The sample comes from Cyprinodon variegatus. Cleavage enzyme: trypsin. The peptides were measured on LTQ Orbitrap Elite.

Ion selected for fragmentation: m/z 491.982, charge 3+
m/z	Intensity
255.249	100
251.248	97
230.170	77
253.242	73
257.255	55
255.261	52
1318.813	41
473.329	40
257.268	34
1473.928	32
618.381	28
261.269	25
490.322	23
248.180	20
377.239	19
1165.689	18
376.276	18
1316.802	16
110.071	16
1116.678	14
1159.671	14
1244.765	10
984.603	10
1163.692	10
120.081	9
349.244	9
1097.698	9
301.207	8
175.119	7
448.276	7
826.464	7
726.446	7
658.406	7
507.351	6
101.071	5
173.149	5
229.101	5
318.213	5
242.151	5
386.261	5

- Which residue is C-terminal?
  Residue: lysine (K).

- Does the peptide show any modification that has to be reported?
  Yes. What should be reported: a TMT 6/10/11-plex tag on the N-terminus and a TMT 6/10/11-plex tag on K8.

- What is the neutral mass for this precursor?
  1472.924 Da, i.e. (m/z − 1.00728) × 3.

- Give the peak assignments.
  y1+ +K[TMT6plex] 376.28
y2+ +P 473.33
y7+ 1097.70
b1+ +[TMT6plex]-F 377.24
b2+ +I 490.32
b3+ +Q 618.38
y4-NH3+ 726.45
a1+ 349.24
precursor+ 1473.93
imm Q 101.07
imm F 120.08
cleaved tag 230.17

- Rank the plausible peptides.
  [TMT6plex]-FIQLNRPK[TMT6plex] (confidence 0.99)